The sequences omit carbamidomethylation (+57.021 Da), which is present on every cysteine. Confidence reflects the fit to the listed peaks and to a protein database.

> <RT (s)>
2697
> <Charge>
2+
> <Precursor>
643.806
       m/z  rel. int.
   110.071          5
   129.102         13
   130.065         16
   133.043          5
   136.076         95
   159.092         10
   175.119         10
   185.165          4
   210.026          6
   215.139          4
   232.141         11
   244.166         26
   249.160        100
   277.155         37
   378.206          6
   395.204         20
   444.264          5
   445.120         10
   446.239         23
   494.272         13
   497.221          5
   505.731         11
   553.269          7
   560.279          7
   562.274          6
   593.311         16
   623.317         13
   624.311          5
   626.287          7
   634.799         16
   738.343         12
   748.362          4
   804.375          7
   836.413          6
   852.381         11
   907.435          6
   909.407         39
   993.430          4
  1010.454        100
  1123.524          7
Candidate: YLTGNDEVYGR
Confidence in the match: 99%
Modified residues: none | Intensity explained: 73% | Bond coverage: 10 of 10 | Observed mass: 1285.597 Da | Order taken from the database: none
Ion assignments:
249.16	a2
1010.45	y9
136.08	imm Y
909.41	y8
277.16	b2
395.20	y3
634.80	prec-18^2
494.27	y4
623.32	y5
738.34	y6
505.73	y9^2
852.38	y7
232.14	y2
175.12	y1
553.27	y10-18^2
378.21	b3
562.27	y10^2
497.22	y9-17^2
215.14	internal-LT
993.43	y9-17

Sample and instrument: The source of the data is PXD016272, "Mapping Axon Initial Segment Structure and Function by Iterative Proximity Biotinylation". The sample comes from Rattus norvegicus. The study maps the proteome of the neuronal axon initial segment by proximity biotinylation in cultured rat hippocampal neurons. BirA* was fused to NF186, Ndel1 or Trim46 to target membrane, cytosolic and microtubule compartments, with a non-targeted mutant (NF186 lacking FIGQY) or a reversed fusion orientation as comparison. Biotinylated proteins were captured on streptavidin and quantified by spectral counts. Sample details: strain: Sprague-Dawley; material: primary hippocampal neurons; extract: streptavidin pull-down of biotinylated proteins. Protease for the digest: trypsin. Ion dissociation was performed by HCD.